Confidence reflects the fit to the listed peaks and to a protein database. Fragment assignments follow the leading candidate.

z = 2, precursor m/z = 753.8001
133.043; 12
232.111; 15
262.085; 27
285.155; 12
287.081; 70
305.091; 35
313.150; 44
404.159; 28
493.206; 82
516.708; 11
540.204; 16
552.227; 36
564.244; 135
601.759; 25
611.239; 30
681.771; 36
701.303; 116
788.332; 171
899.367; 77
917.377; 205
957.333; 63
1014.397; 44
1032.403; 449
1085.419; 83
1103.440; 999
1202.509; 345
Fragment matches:
| m/z | ion |
|---|---|
| 133.043 | Imm-C(cam) |
| 287.081 | b(2)-18 |
| 305.091 | b(2) |
| 404.159 | b(3) |
| 493.206 | y(4) |
| 516.708 | y(9)(2+) |
| 552.227 | y(10)(2+) |
| 564.244 | y(5) |
| 601.759 | y(11)(2+) |
| 681.771 | y(12)(2+) |
| 701.303 | y(6) |
| 788.332 | y(7) |
| 899.367 | y(8)-18 |
| 917.377 | y(8) |
| 1014.397 | b(9) |
| 1032.403 | y(9) |
| 1103.440 | y(10) |
| 1202.509 | y(11) |
Best candidate: [Carbamyl]-TC[Carbamidomethyl]VADESHAGC[Carbamidomethyl]EK
ID confidence: 0.85
Also possible: something unlisted (0.15)
PTMs: carbamylation on the N-terminus, carbamidomethylation on C2 and carbamidomethylation on C11; Formula: C57H91N19O25S2; Precursor error: -1.2 ppm; Share of listed intensity explained: 91%; Cleavages seen: 9 of 12; Residues whose order the peaks leave open: G10-K13

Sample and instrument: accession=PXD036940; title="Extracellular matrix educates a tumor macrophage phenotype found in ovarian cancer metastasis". Source organism: Homo sapiens. Experimental condition: clinical group: ovarian cancer metastasis; extract: ECM enrichment, urea solubilization, trypsin digest. Protease used: trypsin. Data were collected on Q Exactive.